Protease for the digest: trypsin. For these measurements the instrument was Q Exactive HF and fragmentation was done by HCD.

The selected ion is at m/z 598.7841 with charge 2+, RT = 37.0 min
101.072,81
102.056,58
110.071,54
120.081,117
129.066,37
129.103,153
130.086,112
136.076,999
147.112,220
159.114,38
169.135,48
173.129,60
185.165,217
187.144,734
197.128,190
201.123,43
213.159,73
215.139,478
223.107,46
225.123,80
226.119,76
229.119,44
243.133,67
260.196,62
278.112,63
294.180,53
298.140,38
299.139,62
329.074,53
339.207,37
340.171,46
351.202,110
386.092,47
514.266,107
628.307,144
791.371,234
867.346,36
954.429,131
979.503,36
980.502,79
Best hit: ELYYNYGFK [99%]
Modifications: none
Monoisotopic mass: 1195.5550 Da
Precursor error: -1.1 ppm
Share of listed intensity explained: 58%
Bonds covered: 7 of 8
Neutral mass: 1195.554 Da
Residues the ladder does not order: E1-L2
Interpreted peaks: 147.112 (y(1)), 294.180 (y(2)), 351.202 (y(3)), 514.266 (y(4)), 628.307 (y(5)), 791.371 (y(6)), 954.429 (y(7)), 243.133 (b(2)), 129.103 (y(1)-H2O), 130.086 (y(1)-NH3), 225.123 (b(2)-H2O), 102.056 (a(1)), 215.139 (a(2)), 278.112 (internal YN), 120.081 (imm. F), 136.076 (imm. Y)